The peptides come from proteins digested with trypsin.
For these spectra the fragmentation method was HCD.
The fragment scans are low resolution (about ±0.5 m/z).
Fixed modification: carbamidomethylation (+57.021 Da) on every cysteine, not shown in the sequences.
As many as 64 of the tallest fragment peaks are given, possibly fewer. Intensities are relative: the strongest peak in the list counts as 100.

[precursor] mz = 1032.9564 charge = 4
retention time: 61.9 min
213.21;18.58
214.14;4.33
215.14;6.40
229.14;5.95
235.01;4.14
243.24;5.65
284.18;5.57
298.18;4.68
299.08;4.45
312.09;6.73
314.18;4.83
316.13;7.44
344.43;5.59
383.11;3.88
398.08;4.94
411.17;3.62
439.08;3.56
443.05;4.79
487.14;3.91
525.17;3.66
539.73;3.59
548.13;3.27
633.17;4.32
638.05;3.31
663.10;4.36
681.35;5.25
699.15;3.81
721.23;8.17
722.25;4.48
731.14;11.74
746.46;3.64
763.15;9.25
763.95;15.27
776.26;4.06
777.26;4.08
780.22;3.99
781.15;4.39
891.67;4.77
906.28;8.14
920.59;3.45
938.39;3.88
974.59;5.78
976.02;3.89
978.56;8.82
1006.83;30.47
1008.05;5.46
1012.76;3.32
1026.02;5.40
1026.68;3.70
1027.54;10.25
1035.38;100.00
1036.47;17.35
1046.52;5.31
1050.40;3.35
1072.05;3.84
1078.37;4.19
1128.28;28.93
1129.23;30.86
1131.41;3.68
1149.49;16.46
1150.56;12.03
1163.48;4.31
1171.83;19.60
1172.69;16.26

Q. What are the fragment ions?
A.
- y6, 776.26
- y14++, 906.28
- y17++ +GGS, 1006.83
- y18++ +G, 1035.38
- y19++ +W, 1128.28
- y20++ +S, 1171.83
- b3 +DAE, 316.13
- b5 +GN, 487.14
- b7 +PH, 721.23
- b10 +PEM, 1078.37
- b11 +A, 1149.49
- b14++ +PDV, 731.14
- b3-H2O, 298.18
- b7 isotope, 722.25
- b11 isotope, 1150.56

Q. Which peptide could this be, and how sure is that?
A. DAEGNPHPEMAPDVVNNSWGGGSGLDEWYRDMVNAWR, 0.99

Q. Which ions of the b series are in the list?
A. b3, b5, b7, b10, b11 and b14.

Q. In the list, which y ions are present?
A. y6, y14, y17, y18, y19 and y20.

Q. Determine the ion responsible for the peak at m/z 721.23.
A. You are looking at b7 at m/z 721.23, which corresponds to the first 7 residues (DAEGNPH), charge 1+.